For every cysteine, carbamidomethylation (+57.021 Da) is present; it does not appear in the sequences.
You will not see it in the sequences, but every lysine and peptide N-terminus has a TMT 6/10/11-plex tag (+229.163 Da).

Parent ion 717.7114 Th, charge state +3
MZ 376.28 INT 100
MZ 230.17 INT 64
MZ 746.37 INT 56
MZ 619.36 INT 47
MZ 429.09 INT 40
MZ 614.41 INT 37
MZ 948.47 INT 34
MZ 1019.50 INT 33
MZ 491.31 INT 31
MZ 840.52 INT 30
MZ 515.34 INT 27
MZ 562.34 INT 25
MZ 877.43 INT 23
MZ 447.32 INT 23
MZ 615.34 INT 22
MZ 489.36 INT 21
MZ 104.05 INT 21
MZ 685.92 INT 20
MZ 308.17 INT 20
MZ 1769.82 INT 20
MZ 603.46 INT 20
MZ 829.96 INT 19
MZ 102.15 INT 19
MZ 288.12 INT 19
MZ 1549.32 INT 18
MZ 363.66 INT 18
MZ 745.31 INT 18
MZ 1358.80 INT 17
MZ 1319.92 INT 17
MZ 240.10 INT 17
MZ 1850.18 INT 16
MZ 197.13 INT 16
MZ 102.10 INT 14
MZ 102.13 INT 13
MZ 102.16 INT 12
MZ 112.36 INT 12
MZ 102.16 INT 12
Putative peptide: QQEMMAALTDAIQDK
Probability correct: 99%
Other candidates: n/a
Elemental formula: C85[13C]8H157N21[15N]2O30S2
Calculated monoisotopic mass: 2150.1117 Da
Mass error: +0.3 ppm
Explained intensity: 46%
Backbone bonds with an ion: 8 of 14
Observed mass: 2150.112 Da
Stretches of unproven order: Q1-E3, L8-I12
Ions assigned: 376.28 y1+, 491.31 y2+, 619.36 y3+, 615.34 b3+, 746.37 b4+, 877.43 b5+, 948.47 b6+, 1019.50 b7+, 288.12 int TDA, 104.05 immonium M, 230.17 tag ion

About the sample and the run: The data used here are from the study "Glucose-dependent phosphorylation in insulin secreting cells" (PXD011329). The sample is from Rattus norvegicus. Experimental condition: strain: INS-1E; material: cell lysate; medium: Krebs-Ringer bicarbonate HEPES buffer; multiplexed conditions: high glucose 16.7 mM and low glucose 2.5 mM at 5, 30 and 60 min. Proteins were cut into peptides with trypsin. Spectra were acquired on LTQ Orbitrap Elite.